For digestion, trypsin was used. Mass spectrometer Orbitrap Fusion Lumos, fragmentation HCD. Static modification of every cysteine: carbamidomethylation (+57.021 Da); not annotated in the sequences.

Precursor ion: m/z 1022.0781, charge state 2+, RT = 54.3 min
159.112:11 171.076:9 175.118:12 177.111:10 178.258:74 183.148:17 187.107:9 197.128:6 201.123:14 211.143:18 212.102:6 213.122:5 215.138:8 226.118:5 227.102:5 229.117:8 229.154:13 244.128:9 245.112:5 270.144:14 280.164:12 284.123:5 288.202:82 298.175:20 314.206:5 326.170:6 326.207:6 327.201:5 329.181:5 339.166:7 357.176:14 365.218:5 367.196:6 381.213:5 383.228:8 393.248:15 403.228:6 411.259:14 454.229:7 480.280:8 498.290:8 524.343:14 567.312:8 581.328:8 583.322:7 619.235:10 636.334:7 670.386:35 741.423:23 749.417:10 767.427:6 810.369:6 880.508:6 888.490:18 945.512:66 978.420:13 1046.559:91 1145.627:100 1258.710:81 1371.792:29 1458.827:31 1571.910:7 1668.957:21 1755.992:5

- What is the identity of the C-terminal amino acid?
  Arginine [R].

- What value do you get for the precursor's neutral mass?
  2042.142 Da. Working: subtract the proton mass 1.00728 from the m/z, then multiply by 2.

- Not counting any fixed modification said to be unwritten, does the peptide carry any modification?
  No, none.

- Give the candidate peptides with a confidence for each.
  SVTSPLSLIVTGFAPVADIR
Certainty: very high, 99%

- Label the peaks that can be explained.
  159.112: a2 | 175.118: y1 | 183.148: internal PL-CO | 187.107: b2 | 197.128: internal PV | 201.123: internal VT | 211.143: internal PL | 229.117: internal DI | 270.144: b3-H2O | 280.164: internal SPL-H2O | 288.202: y2 | 298.175: internal SPL | 314.206: internal LSL | 357.176: b4-H2O | 403.228: y3 | 411.259: internal PLSL | 454.229: b5-H2O | 524.343: internal PLSLI | 567.312: b6-H2O | 670.386: y6 | 741.423: y7 | 767.427: b8-H2O | 880.508: b9-H2O | 888.490: y8 | 945.512: y9 | 1046.559: y10 | 1145.627: y11 | 1258.710: y12 | 1371.792: y13 | 1458.827: y14 | 1571.910: y15 | 1668.957: y16 | 1755.992: y17

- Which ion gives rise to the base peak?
  mz=1145.627; ion=y11; description=the last 11 residues (VTGFAPVADIR), charge 1+

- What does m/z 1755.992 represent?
  m/z 1755.992 is labelled y17, which refers to the last 17 residues (SPLSLIVTGFAPVADIR), charge 1+.

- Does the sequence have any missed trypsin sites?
  None were missed.

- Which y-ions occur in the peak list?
  y1, y2, y3, y6, y7, y8, y9, y10, y11, y12, y13, y14, y15, y16 and y17.